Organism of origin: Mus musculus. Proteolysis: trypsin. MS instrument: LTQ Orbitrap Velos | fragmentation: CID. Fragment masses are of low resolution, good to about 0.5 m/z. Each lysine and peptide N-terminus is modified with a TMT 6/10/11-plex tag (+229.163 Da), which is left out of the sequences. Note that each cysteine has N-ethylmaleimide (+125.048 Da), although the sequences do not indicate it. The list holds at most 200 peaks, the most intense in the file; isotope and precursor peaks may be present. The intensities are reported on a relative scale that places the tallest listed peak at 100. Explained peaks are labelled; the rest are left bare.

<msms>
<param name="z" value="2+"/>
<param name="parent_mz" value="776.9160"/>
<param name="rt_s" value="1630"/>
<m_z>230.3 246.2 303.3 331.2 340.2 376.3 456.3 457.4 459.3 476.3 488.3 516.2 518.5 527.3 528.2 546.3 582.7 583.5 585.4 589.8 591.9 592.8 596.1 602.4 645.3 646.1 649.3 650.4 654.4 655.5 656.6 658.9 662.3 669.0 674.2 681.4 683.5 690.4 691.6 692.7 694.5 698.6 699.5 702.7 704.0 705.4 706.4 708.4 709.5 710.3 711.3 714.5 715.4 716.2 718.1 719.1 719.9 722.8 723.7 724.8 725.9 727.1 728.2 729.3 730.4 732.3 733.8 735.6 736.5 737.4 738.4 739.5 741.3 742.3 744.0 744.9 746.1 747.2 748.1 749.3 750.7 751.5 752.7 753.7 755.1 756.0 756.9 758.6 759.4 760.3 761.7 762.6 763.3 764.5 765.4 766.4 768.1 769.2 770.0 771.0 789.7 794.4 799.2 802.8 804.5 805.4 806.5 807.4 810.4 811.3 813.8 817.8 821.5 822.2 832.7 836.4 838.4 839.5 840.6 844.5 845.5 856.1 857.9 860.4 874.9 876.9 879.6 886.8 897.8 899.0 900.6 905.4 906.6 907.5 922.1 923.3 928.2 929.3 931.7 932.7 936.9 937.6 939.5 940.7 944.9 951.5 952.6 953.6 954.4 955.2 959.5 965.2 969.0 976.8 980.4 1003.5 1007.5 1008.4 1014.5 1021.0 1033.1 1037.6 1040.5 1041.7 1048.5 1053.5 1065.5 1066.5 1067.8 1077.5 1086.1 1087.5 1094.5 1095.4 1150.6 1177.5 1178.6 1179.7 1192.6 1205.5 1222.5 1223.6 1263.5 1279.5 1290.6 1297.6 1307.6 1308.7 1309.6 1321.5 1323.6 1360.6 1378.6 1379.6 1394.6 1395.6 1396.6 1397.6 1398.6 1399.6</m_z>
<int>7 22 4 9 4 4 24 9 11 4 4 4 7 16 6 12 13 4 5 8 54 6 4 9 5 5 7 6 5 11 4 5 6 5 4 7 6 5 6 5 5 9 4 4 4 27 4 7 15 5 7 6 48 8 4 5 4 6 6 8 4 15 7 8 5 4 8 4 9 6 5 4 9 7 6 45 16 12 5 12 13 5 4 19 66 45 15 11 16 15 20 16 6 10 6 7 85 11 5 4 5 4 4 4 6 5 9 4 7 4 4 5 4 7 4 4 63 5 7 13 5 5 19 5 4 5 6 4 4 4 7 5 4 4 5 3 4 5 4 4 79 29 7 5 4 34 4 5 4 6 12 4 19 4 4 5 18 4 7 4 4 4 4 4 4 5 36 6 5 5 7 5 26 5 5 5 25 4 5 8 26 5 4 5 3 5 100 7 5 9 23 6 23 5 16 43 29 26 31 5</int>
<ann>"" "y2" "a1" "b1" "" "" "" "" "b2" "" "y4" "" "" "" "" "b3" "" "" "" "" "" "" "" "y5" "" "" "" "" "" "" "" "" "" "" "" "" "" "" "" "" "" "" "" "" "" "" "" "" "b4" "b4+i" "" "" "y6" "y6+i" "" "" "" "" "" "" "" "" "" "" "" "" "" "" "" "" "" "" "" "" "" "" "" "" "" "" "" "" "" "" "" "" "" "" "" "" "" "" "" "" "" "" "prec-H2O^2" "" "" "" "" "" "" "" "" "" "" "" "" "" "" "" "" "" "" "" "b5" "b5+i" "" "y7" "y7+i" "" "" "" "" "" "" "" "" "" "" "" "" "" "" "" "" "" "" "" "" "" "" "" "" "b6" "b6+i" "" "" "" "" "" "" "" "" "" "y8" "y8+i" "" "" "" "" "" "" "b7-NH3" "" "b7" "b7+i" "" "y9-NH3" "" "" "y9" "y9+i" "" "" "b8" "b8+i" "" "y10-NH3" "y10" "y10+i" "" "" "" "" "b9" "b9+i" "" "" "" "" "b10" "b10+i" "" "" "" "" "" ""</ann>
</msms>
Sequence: TQSYEINIEAR
Estimated confidence: firm
Modified residues: only the fixed ones; Elemental formula: C64[13C]4H110N17[15N]O23; Mass error: +5.1 ppm; Share of listed intensity explained: 31%; Protein match: Protocadherin beta 16 (Pcdhb16, Q91Y03); Measured neutral mass: 1551.817 Da